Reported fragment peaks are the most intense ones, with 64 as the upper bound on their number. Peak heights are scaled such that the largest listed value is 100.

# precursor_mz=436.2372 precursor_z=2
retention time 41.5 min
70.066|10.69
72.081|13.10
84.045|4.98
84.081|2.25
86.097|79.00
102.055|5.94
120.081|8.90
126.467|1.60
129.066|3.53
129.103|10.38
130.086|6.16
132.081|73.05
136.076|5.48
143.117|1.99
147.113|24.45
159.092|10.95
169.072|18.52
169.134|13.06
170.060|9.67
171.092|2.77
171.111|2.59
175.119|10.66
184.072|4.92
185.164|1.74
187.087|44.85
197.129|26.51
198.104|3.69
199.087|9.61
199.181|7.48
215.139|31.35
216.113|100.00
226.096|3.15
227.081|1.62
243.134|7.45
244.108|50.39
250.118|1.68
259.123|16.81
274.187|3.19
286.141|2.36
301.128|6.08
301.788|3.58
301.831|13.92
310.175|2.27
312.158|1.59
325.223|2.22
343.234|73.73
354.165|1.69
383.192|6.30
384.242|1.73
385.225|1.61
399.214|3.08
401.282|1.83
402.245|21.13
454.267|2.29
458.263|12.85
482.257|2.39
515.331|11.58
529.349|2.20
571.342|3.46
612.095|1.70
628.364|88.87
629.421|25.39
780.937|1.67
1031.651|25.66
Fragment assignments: 70.066 = imm(P), 72.081 = imm(V), 84.081 = imm(K-NH3), 86.097 = imm(L/I), 129.103 = y1-H2O, 130.086 = y1-NH3, 143.117 = internal GL-CO, 147.113 = y1, 159.092 = imm(W), 169.134 = internal PV-CO, 171.111 = internal GL, 197.129 = internal PV, 216.113 = a2, 226.096 = b2-H2O, 244.108 = b2, 286.141 = internal GLD, 301.128 = b3, 312.158 = internal DPV, 325.223 = y3-H2O, 343.234 = y3, 383.192 = internal GLDP, 399.214 = y7-NH3(2+), 458.263 = y4, 571.342 = y5, 628.364 = y6
Match: GWGLDPVK (0.99)
Mods: none
Formula: C41H62N10O11
Matched intensity: 58%
Protein match: FAD dependent oxidoreductase domain-containing protein (SMACR_03364, A0A8S8ZTV0)
Measured neutral mass: 870.460 Da

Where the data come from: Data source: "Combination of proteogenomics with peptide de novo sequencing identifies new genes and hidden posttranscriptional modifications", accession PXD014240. organism=Sordaria macrospora. Conditions of this sample: strain: R19027 (wild type); genotype: wild type; genome: PRJNA391581; material: mycelium; time: 7 days; medium: BMM liquid medium; method: trypsin digestion, pH 8. Digestion: trypsin.